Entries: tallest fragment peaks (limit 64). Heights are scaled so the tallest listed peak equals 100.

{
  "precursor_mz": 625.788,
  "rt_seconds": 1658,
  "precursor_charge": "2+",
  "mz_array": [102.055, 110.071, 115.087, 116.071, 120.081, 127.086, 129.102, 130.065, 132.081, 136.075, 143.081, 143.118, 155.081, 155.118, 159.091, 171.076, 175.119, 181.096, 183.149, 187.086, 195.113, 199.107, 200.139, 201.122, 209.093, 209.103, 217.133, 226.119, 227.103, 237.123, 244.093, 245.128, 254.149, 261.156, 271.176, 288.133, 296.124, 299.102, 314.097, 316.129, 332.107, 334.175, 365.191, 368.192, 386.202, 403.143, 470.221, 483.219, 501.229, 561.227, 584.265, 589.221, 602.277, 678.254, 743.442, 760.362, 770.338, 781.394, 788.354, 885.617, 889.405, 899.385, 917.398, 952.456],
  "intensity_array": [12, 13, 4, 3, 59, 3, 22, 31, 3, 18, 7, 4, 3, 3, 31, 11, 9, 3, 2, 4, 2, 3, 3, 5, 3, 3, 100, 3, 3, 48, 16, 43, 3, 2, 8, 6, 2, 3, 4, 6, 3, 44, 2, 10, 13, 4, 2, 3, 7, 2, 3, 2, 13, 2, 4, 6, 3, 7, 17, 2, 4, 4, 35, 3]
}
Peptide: KAADDTWEPFA
Certainty: very strong
Modified residues: none | Chemical formula: C57H79N13O19 | Share of listed intensity explained: 73% | Protein: Transthyretin (TTR, P02766) | Taxon: Homo sapiens | Peptide ends: one end was not made by the enzyme | Order taken from the database: K1-A2, F10-A11
What each peak is:
- Imm-E, 102.055
- AA-CO internal, 115.087
- Imm-F, 120.081
- AA internal, 143.081
- Imm-W, 159.091
- EP-CO internal, 199.107
- b2, 200.139
- EP-H2O internal, 209.093
- PF-CO internal, 217.133
- EP internal, 227.103
- y2, 237.123
- PF internal, 245.128
- b3-NH3, 254.149
- b3, 271.176
- TW internal, 288.133
- DDT-H2O internal, 314.097
- WE internal, 316.129
- DDT internal, 332.107
- y3, 334.175
- b4-H2O, 368.192
- b4, 386.202
- ADDT internal, 403.143
- b5-H2O, 483.219
- b5, 501.229
- b6-H2O, 584.265
- b6, 602.277
- a7, 760.362
- b7-H2O, 770.338
- b7, 788.354
- a8, 889.405
- b8-H2O, 899.385
- b8, 917.398

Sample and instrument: Sample source (organism): Homo sapiens. Experimental condition: material: normal palmar fascia explant tissue; clinical group: normal (carpal tunnel surgery control). Proteins were cut into peptides with trypsin. Mass spectrometer used: Q Exactive.